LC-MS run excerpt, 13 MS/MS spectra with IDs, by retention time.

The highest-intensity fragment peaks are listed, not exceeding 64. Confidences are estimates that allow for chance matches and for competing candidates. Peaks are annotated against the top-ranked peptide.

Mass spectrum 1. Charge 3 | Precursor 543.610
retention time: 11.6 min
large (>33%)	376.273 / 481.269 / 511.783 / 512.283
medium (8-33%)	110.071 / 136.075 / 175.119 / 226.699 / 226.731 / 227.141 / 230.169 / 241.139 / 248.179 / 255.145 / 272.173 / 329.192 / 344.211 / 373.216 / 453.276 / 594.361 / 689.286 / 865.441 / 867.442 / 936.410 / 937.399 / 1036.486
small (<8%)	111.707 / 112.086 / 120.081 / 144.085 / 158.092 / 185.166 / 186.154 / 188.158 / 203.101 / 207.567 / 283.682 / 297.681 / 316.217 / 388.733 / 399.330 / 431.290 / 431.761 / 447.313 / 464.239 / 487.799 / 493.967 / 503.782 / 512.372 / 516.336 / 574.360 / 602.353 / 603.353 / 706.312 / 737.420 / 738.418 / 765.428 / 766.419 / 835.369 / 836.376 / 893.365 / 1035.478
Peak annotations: 175.119 is y1 +R, 272.173 is y2 +P, 373.216 is y3 +T, 706.312 is y5 +W[Dioxidation]D, 835.369 is y6 +E, 936.410 is y7 +T, 1035.478 is y8 +V, 344.211 is b1 +[TMT6plex]-N, 481.269 is b2 +H, 241.139 is b2^2, 594.361 is b3 +I, 297.681 is b3^2, 158.092 is y1-NH3, 255.145 is y2-NH3, 689.286 is y5-NH3, 464.239 is b2-NH3, 388.733 is b5-H2O^2, 316.217 is a1, 453.276 is a2, 110.071 is imm. H, 112.086 is imm. R-NH3, 230.169 is intact tag
Rank 1: [TMT6plex]-NHIVTEW[Dioxidation]DTPR
How sure: very likely, 90%
Competing matches: none close
Modified residues: a TMT 6/10/11-plex tag on the N-terminus and dioxidation on W7 | Share of listed intensity explained: 47%

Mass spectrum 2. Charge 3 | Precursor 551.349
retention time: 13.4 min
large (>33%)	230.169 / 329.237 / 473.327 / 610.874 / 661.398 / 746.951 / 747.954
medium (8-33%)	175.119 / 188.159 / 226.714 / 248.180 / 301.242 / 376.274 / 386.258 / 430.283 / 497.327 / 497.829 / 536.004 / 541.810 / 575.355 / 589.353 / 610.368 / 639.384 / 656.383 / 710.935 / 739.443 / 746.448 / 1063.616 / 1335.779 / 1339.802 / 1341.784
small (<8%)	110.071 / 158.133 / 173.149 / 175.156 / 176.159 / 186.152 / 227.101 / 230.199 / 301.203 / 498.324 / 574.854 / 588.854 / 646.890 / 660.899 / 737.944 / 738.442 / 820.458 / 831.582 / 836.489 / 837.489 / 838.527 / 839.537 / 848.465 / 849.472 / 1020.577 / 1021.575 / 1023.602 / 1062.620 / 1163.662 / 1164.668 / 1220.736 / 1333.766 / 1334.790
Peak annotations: 376.274 is y1 +K[TMT6plex], 473.327 is y2 +P, 497.327 is y4^2 +YK[TMT6plex], 610.368 is y6^2 +PE, 660.899 is y7^2 +T, 329.237 is b1 +[TMT6plex]-V, 430.283 is b2 +T, 656.383 is b4 +PE, 588.854 is b6^2 +YK[TMT6plex], 301.242 is a1, 230.169 is intact tag, 497.829 is y4^2 M+1, 498.324 is y4^2 M+2, 589.353 is b6^2 M+1, 610.874 is y6^2 M+1, 661.398 is y7^2 M+1
Rank 1: [TMT6plex]-VTPEYK[TMT6plex]PK[TMT6plex] as its M+3 isotope
How sure: near certain, 99%
Competing matches: none close
Modified residues: a TMT 6/10/11-plex tag on the N-terminus, a TMT 6/10/11-plex tag on K6 and a TMT 6/10/11-plex tag on K8 | Share of listed intensity explained: 46%

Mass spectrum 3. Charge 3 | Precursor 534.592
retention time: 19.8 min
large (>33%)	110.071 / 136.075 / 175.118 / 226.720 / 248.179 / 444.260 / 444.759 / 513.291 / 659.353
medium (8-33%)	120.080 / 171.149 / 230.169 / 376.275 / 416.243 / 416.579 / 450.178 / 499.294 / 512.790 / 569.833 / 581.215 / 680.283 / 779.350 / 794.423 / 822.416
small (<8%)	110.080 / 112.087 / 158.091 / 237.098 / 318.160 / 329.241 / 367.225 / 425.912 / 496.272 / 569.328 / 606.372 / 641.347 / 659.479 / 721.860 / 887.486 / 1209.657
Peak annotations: 175.118 is y1 +R, 450.178 is y3 +C[Carbamidomethyl]D, 581.215 is y4 +M, 680.283 is y5 +V, 779.350 is y6 +V, 329.241 is b1 +[TMT6plex]-V, 444.260 is b2 +D, 659.353 is b5 +GTG, 822.416 is b6 +Y, 158.091 is y1-NH3, 641.347 is b5-H2O, 794.423 is a6, 112.087 is imm. R-NH3, 136.075 is imm. Y, 230.169 is intact tag
Rank 1: [TMT6plex]-VDGTGYVVMC[Carbamidomethyl]DR as its M+1 isotope
How sure: near certain, 99%
Competing matches: none close
Modified residues: a TMT 6/10/11-plex tag on the N-terminus and carbamidomethylation on C10 | Share of listed intensity explained: 40%

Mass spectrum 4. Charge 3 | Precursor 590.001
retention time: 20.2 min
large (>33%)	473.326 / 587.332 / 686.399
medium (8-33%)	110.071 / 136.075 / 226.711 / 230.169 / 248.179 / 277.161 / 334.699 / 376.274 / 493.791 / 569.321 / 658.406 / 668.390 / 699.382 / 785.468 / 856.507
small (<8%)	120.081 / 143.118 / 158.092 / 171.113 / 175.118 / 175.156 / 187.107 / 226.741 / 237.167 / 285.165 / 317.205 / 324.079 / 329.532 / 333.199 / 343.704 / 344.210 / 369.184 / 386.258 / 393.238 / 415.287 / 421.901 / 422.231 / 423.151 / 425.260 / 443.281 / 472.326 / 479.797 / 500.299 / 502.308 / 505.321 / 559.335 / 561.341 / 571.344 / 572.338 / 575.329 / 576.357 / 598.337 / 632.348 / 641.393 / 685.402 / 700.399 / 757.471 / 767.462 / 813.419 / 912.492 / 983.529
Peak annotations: 376.274 is y1 +K[TMT6plex], 473.326 is y2 +P, 237.167 is y2^2, 813.419 is y5 +D[Dehydrated]QD, 912.492 is y6 +V, 983.529 is y7 +A, 344.210 is b1 +[TMT6plex]-N, 443.281 is b2 +V, 500.299 is b3 +G, 587.332 is b4 +S, 686.399 is b5 +V, 785.468 is b6 +V, 856.507 is b7 +A, 699.382 is y4-NH3, 569.321 is b4-H2O, 668.390 is b5-H2O, 767.462 is b6-H2O, 415.287 is a2, 559.335 is a4, 658.406 is a5, 757.471 is a6, 143.118 is internal VA-CO, 171.113 is internal VA, 187.107 is internal SV, 230.169 is intact tag
Rank 1: [TMT6plex]-NVGSVVAVD[Dehydrated]QDPK[TMT6plex]
How sure: very likely, 85%
Competing matches: none close
Modified residues: a TMT 6/10/11-plex tag on the N-terminus, dehydration on D9 and a TMT 6/10/11-plex tag on K13 | Share of listed intensity explained: 67%

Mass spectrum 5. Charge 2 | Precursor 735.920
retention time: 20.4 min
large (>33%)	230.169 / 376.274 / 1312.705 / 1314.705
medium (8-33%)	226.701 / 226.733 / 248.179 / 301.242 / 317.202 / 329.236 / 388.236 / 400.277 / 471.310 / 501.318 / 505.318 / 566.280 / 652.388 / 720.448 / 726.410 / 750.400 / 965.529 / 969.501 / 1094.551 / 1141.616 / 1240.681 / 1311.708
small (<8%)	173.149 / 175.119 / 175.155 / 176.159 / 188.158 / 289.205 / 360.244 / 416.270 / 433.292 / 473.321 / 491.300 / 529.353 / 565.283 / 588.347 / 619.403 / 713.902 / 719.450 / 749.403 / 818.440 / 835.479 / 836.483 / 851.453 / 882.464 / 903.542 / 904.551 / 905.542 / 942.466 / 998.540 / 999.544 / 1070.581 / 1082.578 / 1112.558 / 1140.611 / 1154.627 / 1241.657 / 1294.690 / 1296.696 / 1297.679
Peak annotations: 376.274 is y1 +K[TMT6plex], 505.318 is y2 +E, 652.388 is y3 +F, 882.464 is y5 +TE, 969.501 is y6 +S, 1082.578 is y7 +I, 317.202 is b1 +[TMT6plex]-S, 388.236 is b2 +A, 501.318 is b3 +I, 588.347 is b4 +S, 818.440 is b6 +TE, 965.529 is b7 +F, 1094.551 is b8 +E, 289.205 is a1, 360.244 is a2, 473.321 is a3, 726.410 is parent-H2O^2, 230.169 is intact tag
Rank 1: [TMT6plex]-SAISTEFEK[TMT6plex] as its M+1 isotope
How sure: very likely, 90%
Competing matches: none close
Modified residues: a TMT 6/10/11-plex tag on the N-terminus and a TMT 6/10/11-plex tag on K9 | Share of listed intensity explained: 40%

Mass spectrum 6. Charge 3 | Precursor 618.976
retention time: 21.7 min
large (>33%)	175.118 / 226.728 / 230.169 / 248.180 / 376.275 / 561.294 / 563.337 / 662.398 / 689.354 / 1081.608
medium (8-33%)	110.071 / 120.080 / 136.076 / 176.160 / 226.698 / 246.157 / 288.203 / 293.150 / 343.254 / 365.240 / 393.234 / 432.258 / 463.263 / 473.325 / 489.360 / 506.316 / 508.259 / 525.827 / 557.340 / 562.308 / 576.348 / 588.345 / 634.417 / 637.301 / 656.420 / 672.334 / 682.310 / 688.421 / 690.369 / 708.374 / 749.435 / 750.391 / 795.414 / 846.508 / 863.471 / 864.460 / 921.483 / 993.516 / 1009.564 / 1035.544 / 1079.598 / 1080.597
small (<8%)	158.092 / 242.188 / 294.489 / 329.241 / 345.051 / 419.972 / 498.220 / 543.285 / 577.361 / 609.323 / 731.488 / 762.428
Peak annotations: 175.118 is y1 +R, 288.203 is y2 +L, 432.258 is y4 +GS, 561.294 is y5 +E, 689.354 is y6 +Q, 393.234 is b1 +[TMT6plex]-Y, 506.316 is b2 +L, 563.337 is b3 +G, 662.398 is b4 +V, 749.435 is b5 +S, 864.460 is b6 +N[Deamidated], 921.483 is b7 +G, 1035.544 is b8 +N, 158.092 is y1-NH3, 543.285 is y5-H2O, 672.334 is y6-NH3, 365.240 is a1, 634.417 is a4, 136.076 is imm. Y, 230.169 is intact tag, 690.369 is y6 M+1
Rank 1: [TMT6plex]-YLGVSN[Deamidated]GNMQEGSLR
How sure: very likely, 90%
Competing matches: none close
Modified residues: a TMT 6/10/11-plex tag on the N-terminus and deamidation on N6 | Share of listed intensity explained: 48% | Protein match: Glutamyl-tRNA(Gln) amidotransferase subunit B, chloroplastic/mitochondrial (GATB, Q9FV81) | Location: 249-263

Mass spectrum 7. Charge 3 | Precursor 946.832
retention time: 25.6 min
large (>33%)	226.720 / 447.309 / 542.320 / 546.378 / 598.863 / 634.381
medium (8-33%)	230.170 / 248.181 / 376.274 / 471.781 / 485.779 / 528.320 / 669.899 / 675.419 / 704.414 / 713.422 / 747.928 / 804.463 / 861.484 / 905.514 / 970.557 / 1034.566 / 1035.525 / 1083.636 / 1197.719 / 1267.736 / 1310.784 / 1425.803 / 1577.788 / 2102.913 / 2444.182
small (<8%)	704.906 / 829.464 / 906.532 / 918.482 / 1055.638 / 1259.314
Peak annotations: 376.274 is y1 +K[TMT6plex], 447.309 is y2 +A, 546.378 is y3 +V, 675.419 is y4 +E, 804.463 is y5 +E, 905.514 is y6 +T, 1034.566 is y7 +E, 970.557 is b7, 485.779 is b7^2, 1083.636 is b8 +I, 542.320 is b8^2, 598.863 is b9^2 +I, 1267.736 is b10 +A, 634.381 is b10^2, 669.899 is b11^2 +A, 1425.803 is b12 +S, 713.422 is b12^2, 1577.788 is y14-CH4SO, 704.414 is b12-H2O^2, 704.906 is b12-NH3^2, 747.928 is b13-H2O^2, 2444.182 is b22-H2O, 1055.638 is a8, 230.170 is intact tag, 906.532 is y6 M+1
Rank 1: [TMT6plex]-SRPEVTAIIAASSGSM[Oxidation]ETEEVAK[TMT6plex] as its M+1 isotope
How sure: near certain, 99%
Competing matches: none close
Modified residues: a TMT 6/10/11-plex tag on the N-terminus, oxidation on M16 and a TMT 6/10/11-plex tag on K23 | Share of listed intensity explained: 71%

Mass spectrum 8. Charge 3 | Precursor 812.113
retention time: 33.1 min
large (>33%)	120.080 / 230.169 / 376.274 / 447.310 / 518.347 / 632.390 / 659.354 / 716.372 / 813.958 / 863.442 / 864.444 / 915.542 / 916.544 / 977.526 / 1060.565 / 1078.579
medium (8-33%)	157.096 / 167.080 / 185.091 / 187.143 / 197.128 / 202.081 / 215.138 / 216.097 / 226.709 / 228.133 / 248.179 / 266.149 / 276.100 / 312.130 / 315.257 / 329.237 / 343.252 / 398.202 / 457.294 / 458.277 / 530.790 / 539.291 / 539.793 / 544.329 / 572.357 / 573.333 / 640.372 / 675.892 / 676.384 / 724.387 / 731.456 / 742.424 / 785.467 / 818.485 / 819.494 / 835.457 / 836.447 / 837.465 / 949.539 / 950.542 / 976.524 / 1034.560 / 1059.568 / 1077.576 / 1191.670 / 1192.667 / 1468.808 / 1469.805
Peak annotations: 376.274 is y1 +K[TMT6plex], 447.310 is y2 +A, 518.347 is y3 +A, 632.390 is y4 +N, 731.456 is y5 +V, 818.485 is y6 +S, 915.542 is y7 +P, 458.277 is y7^2, 343.252 is b1 +[TMT6plex]-I, 457.294 is b2 +N, 544.329 is b3 +S, 659.354 is b4 +N[Deamidated], 716.372 is b5 +G, 863.442 is b6 +F, 976.524 is b7 +L, 1077.576 is b8 +T, 1059.568 is b8-H2O, 315.257 is a1, 835.457 is a6, 157.096 is internal PS-CO, 167.080 is internal PS-H2O, 185.091 is internal PS, 187.143 is internal LT-CO, 197.128 is internal LT-H2O, 202.081 is internal NS, 215.138 is internal LT, 216.097 is internal SQ, 228.133 is internal IN, 398.202 is internal PSVN, 120.080 is imm. F, 230.169 is intact tag, 836.447 is a6 M+1, 864.444 is b6 M+1, 916.544 is y7 M+1
Rank 1: [TMT6plex]-INSN[Deamidated]GFLTINSQPSVNAAK[TMT6plex]
How sure: near certain, 98%
Competing matches: none close
Modified residues: a TMT 6/10/11-plex tag on the N-terminus, deamidation on N4 and a TMT 6/10/11-plex tag on K19 | Share of listed intensity explained: 68%

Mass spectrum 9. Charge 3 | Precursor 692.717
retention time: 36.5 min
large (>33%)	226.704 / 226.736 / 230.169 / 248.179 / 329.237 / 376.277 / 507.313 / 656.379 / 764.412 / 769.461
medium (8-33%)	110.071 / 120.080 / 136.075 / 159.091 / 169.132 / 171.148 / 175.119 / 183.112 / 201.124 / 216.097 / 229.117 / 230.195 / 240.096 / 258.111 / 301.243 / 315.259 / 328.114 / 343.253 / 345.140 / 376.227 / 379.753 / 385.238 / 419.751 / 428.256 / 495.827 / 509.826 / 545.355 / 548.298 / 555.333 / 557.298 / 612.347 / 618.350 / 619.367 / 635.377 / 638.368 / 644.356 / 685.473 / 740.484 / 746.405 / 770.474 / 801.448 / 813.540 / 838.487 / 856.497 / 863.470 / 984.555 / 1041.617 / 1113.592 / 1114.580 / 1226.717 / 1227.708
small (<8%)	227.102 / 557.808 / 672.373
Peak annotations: 376.277 is y1 +K[TMT6plex], 507.313 is y2 +M, 635.377 is y3 +Q, 764.412 is y4 +E, 863.470 is y5 +V, 329.237 is b1 +[TMT6plex]-V, 555.333 is b3 +PE, 656.379 is b4 +T, 769.461 is b5 +L, 856.497 is b6 +S, 984.555 is b7 +Q, 1113.592 is b8 +E, 618.350 is y3-NH3, 746.405 is y4-H2O, 638.368 is b4-H2O, 838.487 is b6-H2O, 301.243 is a1, 183.112 is internal LS-H2O, 201.124 is internal LS, 216.097 is internal SQ, 227.102 is internal PE, 229.117 is internal EV, 240.096 is internal QE-H2O, 258.111 is internal QE, 345.140 is internal SQE, 230.169 is intact tag, 770.474 is b5 M+1, 1114.580 is b8 M+1
Rank 1: [TMT6plex]-VPETLSQEVVEQMK[TMT6plex] as its M+1 isotope
How sure: near certain, 99%
Competing matches: none close
Modified residues: a TMT 6/10/11-plex tag on the N-terminus and a TMT 6/10/11-plex tag on K14 | Share of listed intensity explained: 57%

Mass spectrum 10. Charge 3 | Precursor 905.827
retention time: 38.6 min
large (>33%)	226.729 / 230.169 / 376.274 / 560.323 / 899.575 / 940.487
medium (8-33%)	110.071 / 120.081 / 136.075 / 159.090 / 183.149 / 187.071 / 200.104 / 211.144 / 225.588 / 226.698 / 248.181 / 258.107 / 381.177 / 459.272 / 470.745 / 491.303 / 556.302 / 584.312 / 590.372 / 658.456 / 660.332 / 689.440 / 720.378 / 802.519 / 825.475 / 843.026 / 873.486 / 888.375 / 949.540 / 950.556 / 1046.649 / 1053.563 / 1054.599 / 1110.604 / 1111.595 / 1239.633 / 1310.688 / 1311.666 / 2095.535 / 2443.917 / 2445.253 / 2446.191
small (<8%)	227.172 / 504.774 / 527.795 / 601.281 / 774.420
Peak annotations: 376.274 is y1 +K[TMT6plex], 491.303 is y2 +D, 590.372 is y3 +V, 689.440 is y4 +V, 802.519 is y5 +L, 899.575 is y6 +P, 1046.649 is y7 +F, 459.272 is b2 +[TMT6plex]-TQ, 560.323 is b3 +T, 825.475 is b6 +PPA, 940.487 is b7 +D, 1053.563 is b8 +I, 1110.604 is b9 +G, 1239.633 is b10 +E, 1310.688 is b11 +A, 183.149 is internal PL-CO, 187.071 is internal AD, 200.104 is internal AQ, 211.144 is internal PL, 258.107 is internal QE, 381.177 is internal PPAD, 120.081 is imm. F, 230.169 is intact tag, 1111.595 is b9 M+1
Rank 1: [TMT6plex]-TQTPPADIGEAQETFPLVVDK[TMT6plex] as its M+1 isotope
How sure: near certain, 98%
Competing matches: none close
Modified residues: a TMT 6/10/11-plex tag on the N-terminus and a TMT 6/10/11-plex tag on K21 | Share of listed intensity explained: 58%

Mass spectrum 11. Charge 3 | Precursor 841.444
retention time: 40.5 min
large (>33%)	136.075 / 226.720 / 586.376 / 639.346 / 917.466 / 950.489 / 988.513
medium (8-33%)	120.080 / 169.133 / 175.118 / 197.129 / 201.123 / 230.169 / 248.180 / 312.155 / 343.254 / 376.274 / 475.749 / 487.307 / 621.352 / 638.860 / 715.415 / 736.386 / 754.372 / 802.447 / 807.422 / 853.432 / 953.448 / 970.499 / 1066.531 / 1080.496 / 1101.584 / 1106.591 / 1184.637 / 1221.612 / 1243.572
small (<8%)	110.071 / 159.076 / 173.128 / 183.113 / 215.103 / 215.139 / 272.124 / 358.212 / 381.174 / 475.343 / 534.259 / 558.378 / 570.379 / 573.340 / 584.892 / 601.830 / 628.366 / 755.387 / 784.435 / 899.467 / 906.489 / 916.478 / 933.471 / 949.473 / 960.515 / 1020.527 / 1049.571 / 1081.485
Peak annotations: 175.118 is y1 +R, 639.346 is y5, 754.372 is y6 +D, 853.432 is y7 +V, 950.489 is y8 +P, 475.749 is y8^2, 1049.571 is y9 +V, 1106.591 is y10 +G, 1221.612 is y11 +D, 343.254 is b1 +[TMT6plex]-I, 487.307 is b3 +SG, 586.376 is b4 +V, 715.415 is b5 +E, 802.447 is b6 +S, 917.466 is b7 +N[Deamidated], 988.513 is b8 +A, 1101.584 is b9 +L, 933.471 is y8-NH3, 784.435 is b6-H2O, 899.467 is b7-H2O, 970.499 is b8-H2O, 1184.637 is b10-H2O, 558.378 is a4, 960.515 is a8, 169.133 is internal VP-CO, 173.128 is internal TV-CO, 183.113 is internal TV-H2O, 197.129 is internal VP, 201.123 is internal TV, 215.103 is internal VD, 215.139 is internal LT, 272.124 is internal VDG, 312.155 is internal PVD, 136.075 is imm. Y, 230.169 is intact tag, 755.387 is y6 M+1
Rank 1: [TMT6plex]-ISGVESN[Deamidated]ALTVDGVPVDSYLTR
How sure: near certain, 99%
Competing matches: none close
Modified residues: a TMT 6/10/11-plex tag on the N-terminus and deamidation on N7 | Share of listed intensity explained: 71% | Protein match: V-type proton ATPase subunit C (VHA-C, Q9SDS7) | Location: 83-104

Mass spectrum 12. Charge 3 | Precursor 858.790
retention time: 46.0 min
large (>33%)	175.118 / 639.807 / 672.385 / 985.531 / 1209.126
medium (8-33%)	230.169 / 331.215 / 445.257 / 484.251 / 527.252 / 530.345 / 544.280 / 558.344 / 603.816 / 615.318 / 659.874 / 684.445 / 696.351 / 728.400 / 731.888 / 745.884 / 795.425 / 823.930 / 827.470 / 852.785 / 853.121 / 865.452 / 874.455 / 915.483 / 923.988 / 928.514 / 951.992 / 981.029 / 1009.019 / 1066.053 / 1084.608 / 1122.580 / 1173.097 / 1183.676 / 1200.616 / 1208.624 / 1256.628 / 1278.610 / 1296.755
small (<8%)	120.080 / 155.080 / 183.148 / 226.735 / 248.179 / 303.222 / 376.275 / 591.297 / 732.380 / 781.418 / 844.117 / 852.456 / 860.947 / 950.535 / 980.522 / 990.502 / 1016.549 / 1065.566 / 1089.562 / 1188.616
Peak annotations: 175.118 is y1 +R, 544.280 is y5, 615.318 is y6 +A, 728.400 is y7 +L, 827.470 is y8 +V, 928.514 is y9 +T, 1183.676 is y12 +VVG, 1296.755 is y13 +I, 795.425 is y16^2 +VGD[Cation:Na], 951.992 is y19^2 +PSE, 1009.019 is y20^2 +N, 1065.566 is y21^2 +L, 1122.580 is y22^2 +N, 331.215 is b1 +[TMT6plex]-T, 445.257 is b2 +N, 558.344 is b3 +L, 672.385 is b4 +N, 1278.610 is b10, 527.252 is y5-NH3, 303.222 is a1, 530.345 is a3, 852.785 is parent-H2O^3, 853.121 is parent-NH3^3, 155.080 is internal PG, 230.169 is intact tag, 1066.053 is y21^2 M+1
Rank 1: [TMT6plex]-TNLNPSEVGDIVVGTVLAPGSQR + a sodium ion in place of a proton (+21.982 Da) (site open)
How sure: very likely, 90%
Competing matches: none close
Protein match: 3-ketoacyl-CoA thiolase 2, peroxisomal (PED1, Q56WD9) | Location: 90-112

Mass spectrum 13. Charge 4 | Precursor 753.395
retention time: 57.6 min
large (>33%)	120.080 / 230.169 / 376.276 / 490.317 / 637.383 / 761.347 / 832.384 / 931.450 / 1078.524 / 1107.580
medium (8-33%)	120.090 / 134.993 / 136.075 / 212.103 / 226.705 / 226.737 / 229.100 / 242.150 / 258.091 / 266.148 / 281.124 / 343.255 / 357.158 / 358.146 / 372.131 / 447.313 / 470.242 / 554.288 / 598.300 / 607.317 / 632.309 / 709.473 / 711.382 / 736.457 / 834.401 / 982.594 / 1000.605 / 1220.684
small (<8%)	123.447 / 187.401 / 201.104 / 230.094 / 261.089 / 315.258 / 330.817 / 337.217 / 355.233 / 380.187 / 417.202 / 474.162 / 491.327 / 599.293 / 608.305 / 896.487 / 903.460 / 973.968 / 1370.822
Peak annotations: 376.276 is y1 +K[TMT6plex], 490.317 is y2 +N, 637.383 is y3 +F, 736.457 is y4 +V, 896.487 is y5 +C[Carbamidomethyl], 1107.580 is y7 +PN, 554.288 is y7^2, 1220.684 is y8 +L, 632.309 is b4, 761.347 is b5 +E, 832.384 is b6 +A, 931.450 is b7 +V, 1078.524 is b8 +F, 903.460 is a7, 212.103 is internal PN, 230.094 is internal PC[Carbamidomethyl]-CO, 242.150 is internal LQ, 258.091 is internal PC[Carbamidomethyl], 355.233 is internal LQI, 357.158 is internal PC[Carbamidomethyl]V, 372.131 is internal PNC[Carbamidomethyl], 470.242 is internal PC[Carbamidomethyl]VL, 598.300 is internal PC[Carbamidomethyl]VLQ, 711.382 is internal PC[Carbamidomethyl]VLQI, 120.080 is imm. F, 230.169 is intact tag, 491.327 is y2 M+1
Rank 1: [TMT6plex]-ESADEAVFPC[Carbamidomethyl]VLQILPNC[Carbamidomethyl]VFNK[TMT6plex] as its M+2 isotope
How sure: near certain, 99%
Competing matches: none close
Modified residues: a TMT 6/10/11-plex tag on the N-terminus, carbamidomethylation on C10, carbamidomethylation on C18 and a TMT 6/10/11-plex tag on K22 | Share of listed intensity explained: 72%

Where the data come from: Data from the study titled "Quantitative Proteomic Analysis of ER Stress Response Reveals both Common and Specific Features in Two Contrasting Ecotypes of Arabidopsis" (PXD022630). The specimen is from Arabidopsis thaliana. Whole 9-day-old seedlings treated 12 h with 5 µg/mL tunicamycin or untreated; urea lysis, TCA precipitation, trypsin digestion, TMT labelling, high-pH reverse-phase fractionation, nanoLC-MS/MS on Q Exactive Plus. Sample details: material: whole seedlings. Proteins were cut into peptides with trypsin. Precursors were fragmented using HCD.